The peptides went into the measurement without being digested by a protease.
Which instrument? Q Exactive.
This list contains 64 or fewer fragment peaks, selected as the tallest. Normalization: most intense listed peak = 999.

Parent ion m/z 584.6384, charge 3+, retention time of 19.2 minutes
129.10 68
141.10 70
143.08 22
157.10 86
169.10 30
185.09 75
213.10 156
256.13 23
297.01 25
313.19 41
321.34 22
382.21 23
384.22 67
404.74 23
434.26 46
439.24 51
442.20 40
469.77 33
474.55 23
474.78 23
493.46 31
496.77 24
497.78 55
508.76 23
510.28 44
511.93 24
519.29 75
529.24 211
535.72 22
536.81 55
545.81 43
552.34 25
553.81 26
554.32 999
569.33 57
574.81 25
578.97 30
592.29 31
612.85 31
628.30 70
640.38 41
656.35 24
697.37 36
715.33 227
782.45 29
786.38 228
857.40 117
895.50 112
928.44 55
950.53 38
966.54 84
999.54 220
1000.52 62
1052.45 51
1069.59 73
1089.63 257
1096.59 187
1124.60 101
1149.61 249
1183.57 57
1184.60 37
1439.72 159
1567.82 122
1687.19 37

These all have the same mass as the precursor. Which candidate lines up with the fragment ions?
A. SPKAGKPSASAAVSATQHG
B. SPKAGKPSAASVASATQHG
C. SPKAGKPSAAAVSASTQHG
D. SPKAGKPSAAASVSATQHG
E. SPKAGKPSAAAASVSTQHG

Pick E, SPKAGKPSAAAASVSTQHG. Matched ions (b and y): 13 for A, 15 for B, 18 for C, 17 for D and 22 for E.

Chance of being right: 99%
Marked peaks: [(143.08, "int. AA"), (157.10, "b3^2"), (185.09, "b2"), (213.10, "y2"), (256.13, "int. PSA"), (313.19, "b3"), (384.22, "b4"), (439.24, "b10-H2O^2"), (442.20, "y4"), (510.28, "b12-H2O^2"), (519.29, "b12^2"), (529.24, "y5"), (553.81, "b13-H2O^2"), (569.33, "b6"), (578.97, "precursor-NH3^3"), (592.29, "y13^2"), (628.30, "y6"), (656.35, "y14^2"), (697.37, "b16-H2O^2"), (715.33, "y7"), (786.38, "y8"), (857.40, "y9"), (895.50, "b10"), (928.44, "y10"), (966.54, "b11"), (1124.60, "b13"), (1183.57, "y13"), (1439.72, "y16"), (1567.82, "y17")]